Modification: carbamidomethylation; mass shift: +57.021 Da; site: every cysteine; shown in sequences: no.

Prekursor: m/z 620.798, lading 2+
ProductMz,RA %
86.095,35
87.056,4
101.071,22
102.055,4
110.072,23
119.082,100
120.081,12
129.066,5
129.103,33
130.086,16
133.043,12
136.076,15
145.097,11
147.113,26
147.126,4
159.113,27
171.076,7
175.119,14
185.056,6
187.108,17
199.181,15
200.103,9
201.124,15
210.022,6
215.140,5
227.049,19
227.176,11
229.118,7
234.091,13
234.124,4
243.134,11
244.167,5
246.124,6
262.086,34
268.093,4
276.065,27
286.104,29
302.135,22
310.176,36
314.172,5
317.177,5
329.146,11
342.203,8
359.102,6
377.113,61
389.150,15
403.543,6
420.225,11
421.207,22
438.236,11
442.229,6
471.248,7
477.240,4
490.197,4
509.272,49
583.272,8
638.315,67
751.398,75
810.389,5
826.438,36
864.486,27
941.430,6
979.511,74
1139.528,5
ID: TCDLLEAQYK
Confidence: secure, 99%
Elemental formula: C53H85N13O19S | Monoisotopic mass: 1239.5805 Da | Source protein: DDHD domain-containing protein (A0A5K4FFE9) | Residues: 317-326 | Observed mass: 1239.581 Da | Order taken from the database: T1-C2
Fragment matches: imm(L/I) = 86.095, imm(Q) = 101.071, imm(E) = 102.055, y1-18 = 129.103, y1-17 = 130.086, imm(C(cam)) = 133.043, imm(Y) = 136.076, y1 = 147.113, int LL-28 = 199.181, int AQ = 200.103, int DL-28 = 201.124, int LE-28 = 215.140, int LL = 227.176, int DL = 229.118, a2 = 234.091, int LE = 243.134, b2 = 262.086, int CD = 276.065, y2 = 310.176, int LEA = 314.172, int EAQ = 329.146, int DLL = 342.203, b3-18 = 359.102, b3 = 377.113, int CDL = 389.150, y3-18 = 420.225, y3-17 = 421.207, y3 = 438.236, int LEAQ = 442.229, int DLLE = 471.248, b4 = 490.197, y4 = 509.272, y5 = 638.315, y6 = 751.398, y7 = 864.486, y8 = 979.511

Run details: Sample species: Schistosoma mansoni. The sample: material: esophageal fragment; time: adult, 45 days after mouse infection. The digesting enzyme was trypsin.